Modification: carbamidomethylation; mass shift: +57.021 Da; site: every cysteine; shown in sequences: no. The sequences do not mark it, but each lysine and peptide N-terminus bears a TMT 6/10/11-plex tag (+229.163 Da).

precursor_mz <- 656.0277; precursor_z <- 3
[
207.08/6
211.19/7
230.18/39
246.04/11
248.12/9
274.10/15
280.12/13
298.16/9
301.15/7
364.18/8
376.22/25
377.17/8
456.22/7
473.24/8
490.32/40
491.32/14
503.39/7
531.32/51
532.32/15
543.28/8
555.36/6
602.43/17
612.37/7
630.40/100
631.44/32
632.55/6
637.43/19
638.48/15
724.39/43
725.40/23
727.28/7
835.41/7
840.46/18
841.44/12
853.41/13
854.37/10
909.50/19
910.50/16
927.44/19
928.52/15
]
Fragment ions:
376.22: y1
490.32: y2
637.43: y3
724.39: y4
853.41: y5
301.15: b1
531.32: b3
630.40: b4
727.28: b5
364.18: b5 2+
840.46: b6
927.44: b7
473.24: y2-NH3
835.41: y5-H2O
612.37: b4-H2O
909.50: b7-H2O
503.39: a3
377.17: y1 isotope
491.32: y2 isotope
532.32: b3 isotope
631.44: b4 isotope
725.40: y4 isotope
841.44: b6 isotope
Putative IDs:
* ATEVPLSWESFNK 0.99
Formula: C85[13C]8H142N18[15N]2O26; Calculated mass: 1965.0613 Da; Matched intensity: 71%; Cleavages seen: 11 of 12; Order not fixed by the main ion series: T2-E3

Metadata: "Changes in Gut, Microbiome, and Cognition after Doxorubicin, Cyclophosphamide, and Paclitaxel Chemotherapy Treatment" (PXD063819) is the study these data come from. The origin of the sample is Mus musculus. Proteins were digested with trypsin. Spectrometer: Orbitrap Eclipse. Fragments were measured at unit resolution, so match them within 0.5 m/z.